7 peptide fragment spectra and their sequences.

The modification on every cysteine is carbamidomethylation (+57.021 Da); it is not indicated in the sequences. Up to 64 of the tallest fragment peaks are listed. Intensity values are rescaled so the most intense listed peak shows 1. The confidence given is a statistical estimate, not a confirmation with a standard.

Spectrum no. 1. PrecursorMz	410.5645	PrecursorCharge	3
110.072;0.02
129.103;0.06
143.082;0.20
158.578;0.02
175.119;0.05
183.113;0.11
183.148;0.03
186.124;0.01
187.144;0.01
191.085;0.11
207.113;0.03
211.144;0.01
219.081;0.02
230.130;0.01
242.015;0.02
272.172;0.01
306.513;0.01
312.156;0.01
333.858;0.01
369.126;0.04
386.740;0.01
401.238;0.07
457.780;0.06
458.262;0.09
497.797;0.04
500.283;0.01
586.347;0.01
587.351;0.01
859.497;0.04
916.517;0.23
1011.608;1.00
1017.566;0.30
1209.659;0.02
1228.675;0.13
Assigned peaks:
| m/z | ion |
|---|---|
| 175.119 | y1 +R |
| 401.238 | y6^2+ |
| 457.780 | y7^2+ +L |
| 1011.608 | y8 +P |
| 219.081 | b2 +SM |
| 497.797 | y8-17^2+ |
| 191.085 | a2 |
| 183.148 | internal PL-28 |
| 211.144 | internal PL |
Putative peptide: SMPLVKENRR, 0.90
Elemental formula: C51H92N18O15S; Calculated monoisotopic mass: 1228.6710 Da; Cleavages seen: 4 of 9; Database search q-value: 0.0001; Precursor neutral mass: 1228.672 Da

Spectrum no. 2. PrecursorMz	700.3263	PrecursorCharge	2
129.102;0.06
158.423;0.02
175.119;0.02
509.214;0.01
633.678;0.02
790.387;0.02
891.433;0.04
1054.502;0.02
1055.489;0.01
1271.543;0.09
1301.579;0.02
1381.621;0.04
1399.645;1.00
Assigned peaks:
| m/z | ion |
|---|---|
| 175.119 | y1 +R |
| 790.387 | y7 |
| 891.433 | y8 +T |
| 1054.502 | y9 +Y |
| 1271.543 | y11 +GC |
| 509.214 | b4 |
| 1399.645 | prec |
Putative peptide: KGCYTGQEMVAR, 0.90
Elemental formula: C57H94N18O19S2; Calculated monoisotopic mass: 1398.6384 Da; Cleavages seen: 5 of 11; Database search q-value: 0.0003; Precursor neutral mass: 1398.638 Da

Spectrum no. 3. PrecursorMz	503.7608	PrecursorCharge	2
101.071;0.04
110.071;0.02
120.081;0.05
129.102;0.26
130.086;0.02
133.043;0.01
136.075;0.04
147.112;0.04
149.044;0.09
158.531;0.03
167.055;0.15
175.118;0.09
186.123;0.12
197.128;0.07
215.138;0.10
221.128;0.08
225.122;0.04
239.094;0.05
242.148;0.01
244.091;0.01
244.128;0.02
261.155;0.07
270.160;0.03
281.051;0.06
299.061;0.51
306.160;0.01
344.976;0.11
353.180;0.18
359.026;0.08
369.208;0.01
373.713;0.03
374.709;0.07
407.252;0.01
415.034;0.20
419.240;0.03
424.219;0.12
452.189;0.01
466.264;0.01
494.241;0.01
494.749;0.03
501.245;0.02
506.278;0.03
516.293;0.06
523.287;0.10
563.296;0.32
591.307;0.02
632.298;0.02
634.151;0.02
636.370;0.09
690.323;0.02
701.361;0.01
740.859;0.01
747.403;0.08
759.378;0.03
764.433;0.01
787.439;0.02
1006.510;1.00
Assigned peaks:
| m/z | ion |
|---|---|
| 175.118 | y1 +R |
| 306.160 | y2 +M |
| 419.240 | y3 +I |
| 506.278 | y4 +S |
| 563.296 | y5 +G |
| 374.709 | y7^2+ +GK |
| 501.245 | b5 |
| 701.361 | b7 +SI |
| 494.749 | prec-18^2+ |
| 1006.510 | prec |
| 101.071 | immonium Q |
| 120.081 | immonium F |
Putative peptide: [Gln->pyro-Glu]-QFGKGSIMR, 0.90
Elemental formula: C44H71N13O12S; Calculated monoisotopic mass: 1005.5066 Da; Cleavages seen: 6 of 8; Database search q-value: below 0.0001; Precursor neutral mass: 1005.507 Da

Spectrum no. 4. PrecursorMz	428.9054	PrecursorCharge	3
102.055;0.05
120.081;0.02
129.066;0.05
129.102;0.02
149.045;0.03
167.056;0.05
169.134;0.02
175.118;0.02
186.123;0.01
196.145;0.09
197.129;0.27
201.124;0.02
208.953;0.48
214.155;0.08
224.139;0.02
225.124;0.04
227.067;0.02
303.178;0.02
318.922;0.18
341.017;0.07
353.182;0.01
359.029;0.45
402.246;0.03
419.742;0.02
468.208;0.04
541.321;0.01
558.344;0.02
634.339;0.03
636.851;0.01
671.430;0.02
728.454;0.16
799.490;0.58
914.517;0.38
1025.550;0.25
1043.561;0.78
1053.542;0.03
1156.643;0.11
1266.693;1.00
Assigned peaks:
| m/z | ion |
|---|---|
| 175.118 | y1 +R |
| 303.178 | y3 +AG |
| 402.246 | y4 +V |
| 558.344 | y5 +R |
| 671.430 | y6 +L |
| 728.454 | y7 +G |
| 799.490 | y8 +A |
| 914.517 | y9 +D |
| 1043.561 | y10 +E |
| 1156.643 | y11 +I |
| 541.321 | y5-17 |
| 1025.550 | y10-18 |
| 224.139 | b2-18 |
| 225.124 | b2-17 |
| 353.182 | b3-18 |
| 468.208 | b4-18 |
| 214.155 | a2 |
| 129.066 | internal AG |
| 102.055 | immonium E |
Putative peptide: QIEDAGLRVAGR, 0.99
Elemental formula: C53H93N19O18; Calculated monoisotopic mass: 1283.6946 Da; Cleavages seen: 10 of 11; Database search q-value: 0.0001; Precursor neutral mass: 1283.694 Da

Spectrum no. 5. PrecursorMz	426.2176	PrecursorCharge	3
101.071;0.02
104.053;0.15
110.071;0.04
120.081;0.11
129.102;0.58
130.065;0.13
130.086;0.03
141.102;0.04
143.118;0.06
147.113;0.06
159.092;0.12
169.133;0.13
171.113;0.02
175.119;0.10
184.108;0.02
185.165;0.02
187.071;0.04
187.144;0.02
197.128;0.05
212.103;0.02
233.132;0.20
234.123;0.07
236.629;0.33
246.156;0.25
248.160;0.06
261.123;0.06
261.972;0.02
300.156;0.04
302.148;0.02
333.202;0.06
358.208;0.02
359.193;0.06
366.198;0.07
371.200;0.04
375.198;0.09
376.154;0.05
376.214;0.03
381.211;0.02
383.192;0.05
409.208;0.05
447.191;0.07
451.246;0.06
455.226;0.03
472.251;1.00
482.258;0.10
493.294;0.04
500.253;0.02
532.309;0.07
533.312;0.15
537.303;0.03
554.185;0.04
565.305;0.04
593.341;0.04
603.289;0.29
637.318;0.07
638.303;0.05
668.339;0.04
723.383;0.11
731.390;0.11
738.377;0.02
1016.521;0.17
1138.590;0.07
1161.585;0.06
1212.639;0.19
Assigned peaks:
| m/z | ion |
|---|---|
| 175.119 | y1 +R |
| 246.156 | y2 +A |
| 375.198 | y3 +E |
| 472.251 | y4 +P |
| 236.629 | y4^2+ |
| 603.289 | y5 +M |
| 302.148 | y5^2+ |
| 731.390 | y6 +K |
| 366.198 | y6^2+ |
| 451.246 | y8^2+ +AV |
| 1016.521 | y9 +D |
| 565.305 | y10^2+ +L |
| 261.123 | b2 +M[Oxidation]L |
| 376.154 | b3 +D |
| 447.191 | b4 +A |
| 455.226 | y4-17 |
| 500.253 | y9-17^2+ |
| 197.128 | b2-64 |
| 383.192 | b4-64 |
| 482.258 | b5-64 |
| 233.132 | a2 |
| 143.118 | internal AV-28 |
| 171.113 | internal AV |
| 187.071 | internal DA |
| 300.156 | internal LDA |
| 104.053 | immonium M |
Putative peptide: M[Oxidation]LDAVKMPEAR, 0.99
Elemental formula: C53H93N15O17S2; Calculated monoisotopic mass: 1275.6315 Da; Cleavages seen: 10 of 10; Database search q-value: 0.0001; Precursor neutral mass: 1275.631 Da

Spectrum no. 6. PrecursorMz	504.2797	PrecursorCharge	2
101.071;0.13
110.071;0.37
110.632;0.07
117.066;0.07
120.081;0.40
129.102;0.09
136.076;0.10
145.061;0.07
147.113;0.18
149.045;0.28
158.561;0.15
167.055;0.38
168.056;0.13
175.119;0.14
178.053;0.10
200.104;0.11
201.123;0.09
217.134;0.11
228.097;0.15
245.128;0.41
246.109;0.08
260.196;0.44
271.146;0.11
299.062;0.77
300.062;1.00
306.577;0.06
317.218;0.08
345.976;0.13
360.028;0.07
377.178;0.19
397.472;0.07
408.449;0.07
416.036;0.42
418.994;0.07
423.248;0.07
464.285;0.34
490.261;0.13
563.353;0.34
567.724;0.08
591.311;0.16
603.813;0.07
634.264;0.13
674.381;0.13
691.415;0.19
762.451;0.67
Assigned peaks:
| m/z | ion |
|---|---|
| 147.113 | y1 +K |
| 260.196 | y2 +L |
| 317.218 | y3 +G |
| 464.285 | y4 +F |
| 563.353 | y5 +V |
| 691.415 | y6 +Q |
| 762.451 | y7 +A |
| 145.061 | b2 +SG |
| 246.109 | b3 +T |
| 129.102 | y1-18 |
| 674.381 | y6-17 |
| 423.248 | y8-18^2+ |
| 228.097 | b3-18 |
| 117.066 | a2 |
| 101.071 | immonium Q |
| 120.081 | immonium F |
Putative peptide: SGTAQVFGLK, 0.99
Elemental formula: C45H74N12O14; Calculated monoisotopic mass: 1006.5447 Da; Cleavages seen: 8 of 9; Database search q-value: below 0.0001; Precursor neutral mass: 1006.545 Da

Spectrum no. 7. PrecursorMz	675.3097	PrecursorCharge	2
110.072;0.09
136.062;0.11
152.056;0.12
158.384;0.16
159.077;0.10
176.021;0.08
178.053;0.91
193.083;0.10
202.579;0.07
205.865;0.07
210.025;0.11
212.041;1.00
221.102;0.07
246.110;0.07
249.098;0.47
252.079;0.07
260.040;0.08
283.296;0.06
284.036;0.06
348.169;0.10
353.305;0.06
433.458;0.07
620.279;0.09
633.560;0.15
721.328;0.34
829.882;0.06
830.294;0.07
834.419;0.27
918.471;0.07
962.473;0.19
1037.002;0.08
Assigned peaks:
| m/z | ion |
|---|---|
| 620.279 | y5 |
| 721.328 | y6 +T |
| 834.419 | y7 +L |
| 962.473 | y8 +Q |
Putative peptide: SDNAQLTGLCDR, 0.90
Elemental formula: C52H88N18O22S; Calculated monoisotopic mass: 1348.6041 Da; Cleavages seen: 4 of 11; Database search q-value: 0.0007; Precursor neutral mass: 1348.605 Da

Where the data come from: The sample originates from Escherichia coli. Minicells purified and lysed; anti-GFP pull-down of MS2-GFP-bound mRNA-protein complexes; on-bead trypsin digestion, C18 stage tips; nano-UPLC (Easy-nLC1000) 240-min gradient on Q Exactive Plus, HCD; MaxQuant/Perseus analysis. Protease: trypsin. Data acquired on Q Exactive Plus. The software merged each recognised isotope cluster into one peak at charge 1.